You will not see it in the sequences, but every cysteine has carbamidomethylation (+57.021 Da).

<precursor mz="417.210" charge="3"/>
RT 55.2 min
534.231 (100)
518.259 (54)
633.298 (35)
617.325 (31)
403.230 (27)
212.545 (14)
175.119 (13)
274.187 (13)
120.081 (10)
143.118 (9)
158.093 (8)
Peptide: RFDDVVDEVR
How sure: 0.99
Could also be: -
Modifications: none; Monoisotopic mass: 1248.6099 Da; Explained intensity: 93%; Backbone bonds with an ion: 6 of 9; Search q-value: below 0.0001; Neutral mass: 1248.608 Da
Marked peaks:
175.119 y1
274.187 y2
403.230 y3
518.259 y4
617.325 y5
534.231 b4
633.298 b5
158.093 y1-NH3
120.081 Imm-F

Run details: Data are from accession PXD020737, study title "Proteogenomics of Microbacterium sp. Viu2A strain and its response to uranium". The sample was prepared from Microbacterium sp. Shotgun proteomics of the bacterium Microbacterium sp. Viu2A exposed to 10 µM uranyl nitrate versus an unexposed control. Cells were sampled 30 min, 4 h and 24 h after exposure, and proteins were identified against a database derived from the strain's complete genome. Recorded for this sample: strain: Viu2A. The proteins were cleaved with trypsin. Tandem mass spectra were obtained on Q Exactive HF.